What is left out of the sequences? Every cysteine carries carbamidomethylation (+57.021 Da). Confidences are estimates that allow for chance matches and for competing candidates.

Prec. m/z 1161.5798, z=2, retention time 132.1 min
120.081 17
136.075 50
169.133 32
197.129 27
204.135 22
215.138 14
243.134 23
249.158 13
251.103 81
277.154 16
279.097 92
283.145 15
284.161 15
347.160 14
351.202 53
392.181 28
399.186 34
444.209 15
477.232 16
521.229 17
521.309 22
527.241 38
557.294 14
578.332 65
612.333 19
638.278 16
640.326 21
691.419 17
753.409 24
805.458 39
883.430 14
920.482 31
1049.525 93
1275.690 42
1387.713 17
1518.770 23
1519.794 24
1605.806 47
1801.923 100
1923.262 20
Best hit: N[Deamidated]YIEPVSDQIIEDNLGGIFGK (very likely)
Chemical formula: C104H160N24O36
Monoisotopic mass: 2321.1427 Da
Precursor error: +1.0 ppm
Bonds covered: 14 of 20
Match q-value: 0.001
Peaks accounted for: 120.081 is Imm-F | 136.075 is Imm-Y | 169.133 is int. PV-28 | 197.129 is int. PV | 204.135 is y2 | 215.138 is int. IE-28 | 243.134 is int. IE | 249.158 is int. YI-28 | 251.103 is a2 | 277.154 is int. YI | 279.097 is b2 | 284.161 is int. PVS | 351.202 is y3 | 392.181 is b3 | 399.186 is int. PVSD | 444.209 is int. SDQI | 521.229 is b4 | 521.309 is y5 | 527.241 is int. PVSDQ | 578.332 is y6 | 640.326 is int. PVSDQI | 691.419 is y7 | 805.458 is y8 | 920.482 is y9 | 1049.525 is y10 | 1275.690 is y12 | 1518.770 is y14 | 1605.806 is y15 | 1801.923 is y17

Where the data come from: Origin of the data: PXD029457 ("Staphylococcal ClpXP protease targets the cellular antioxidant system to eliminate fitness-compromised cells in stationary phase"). The sample material stems from Staphylococcus aureus. The enzyme used for digestion was trypsin. Instrument | Orbitrap Fusion Lumos.